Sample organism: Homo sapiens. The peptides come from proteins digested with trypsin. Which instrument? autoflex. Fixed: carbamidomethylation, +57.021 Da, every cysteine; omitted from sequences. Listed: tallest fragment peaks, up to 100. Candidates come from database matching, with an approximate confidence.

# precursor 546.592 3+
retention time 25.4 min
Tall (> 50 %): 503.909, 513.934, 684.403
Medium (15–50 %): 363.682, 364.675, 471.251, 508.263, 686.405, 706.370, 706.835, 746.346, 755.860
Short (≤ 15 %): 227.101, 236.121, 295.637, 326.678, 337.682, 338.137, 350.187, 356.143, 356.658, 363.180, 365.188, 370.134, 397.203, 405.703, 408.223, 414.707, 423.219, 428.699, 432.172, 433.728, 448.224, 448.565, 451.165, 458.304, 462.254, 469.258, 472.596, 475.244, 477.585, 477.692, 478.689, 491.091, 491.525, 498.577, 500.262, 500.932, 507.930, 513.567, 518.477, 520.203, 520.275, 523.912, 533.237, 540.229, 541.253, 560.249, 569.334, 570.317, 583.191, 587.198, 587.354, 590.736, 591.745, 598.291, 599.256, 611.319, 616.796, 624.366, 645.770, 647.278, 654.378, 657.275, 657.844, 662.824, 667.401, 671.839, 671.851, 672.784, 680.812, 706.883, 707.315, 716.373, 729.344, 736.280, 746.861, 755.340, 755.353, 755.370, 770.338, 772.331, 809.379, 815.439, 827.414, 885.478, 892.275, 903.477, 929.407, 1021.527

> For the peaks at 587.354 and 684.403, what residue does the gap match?
That is a gap of 97.049, so it matches proline (P) (residue mass 97.053).

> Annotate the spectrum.
p-98^3 (513.934), y6 (684.403), y12^3 (503.909), y12-98^2 (706.370), y11^2 (706.835), y12-18^2 (746.346), y11-98^2 (657.844), y4 (458.304), y9^2 (560.249), y5 (587.354), b4 (363.180), y5-18 (569.334), y7 (815.439), b11^2 (647.278), b8-98^2 (428.699), y7^2 (408.223), b10^2 (590.736), y12-17^2 (746.861), y12^2 (755.353), b8^2 (477.692), y5-17 (570.317), PELG internal (397.203), APHR internal (462.254), y9-98 (1021.527), b11-98^2 (598.291)

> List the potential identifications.
GAPHRHS[+79.9663]MPELGLR [secure, 99%]